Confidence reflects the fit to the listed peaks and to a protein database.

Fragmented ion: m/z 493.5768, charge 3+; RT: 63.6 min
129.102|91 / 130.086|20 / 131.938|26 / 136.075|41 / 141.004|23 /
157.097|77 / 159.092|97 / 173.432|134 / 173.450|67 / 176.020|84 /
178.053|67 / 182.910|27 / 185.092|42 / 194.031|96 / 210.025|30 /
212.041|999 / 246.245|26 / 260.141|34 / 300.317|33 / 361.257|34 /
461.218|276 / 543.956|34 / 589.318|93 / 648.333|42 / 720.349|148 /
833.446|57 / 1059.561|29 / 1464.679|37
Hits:
* SPSSTWIMKPC[Carbamidomethyl]GK (prob. 0.90)
PTMs: carbamidomethylation on C11 | Monoisotopic mass: 1477.7058 Da | Bond coverage: 5 of 12 | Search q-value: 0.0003 | Protein match: Polyglutamylase complex subunit TTLL1 (Ttll1, Q91V51) | Residues: 130-142 | Neutral mass: 1477.709 Da | Residues whose order the peaks leave open: S1-P2, S3-W6, P10-K13
Annotated peaks: 129.102 [y1-H2O], 130.086 [y1-NH3], 157.097 [a2], 159.092 [imm W], 185.092 [b2], 461.218 [y4], 589.318 [y5], 720.349 [y6], 833.446 [y7]

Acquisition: The sample is from Mus musculus. Immunoprecipitation of SLX/SLXL1 from mouse testis lysate followed by mass spectrometry. Testes from wild type, Slx knockout, Slxl1 knockout and double knockout males were compared to identify interacting proteins. Experimental condition: material: testis lysate; treatment: SLX/SLXL1 antibody immunoprecipitation. Protease: trypsin. Which fragmentation method? HCD.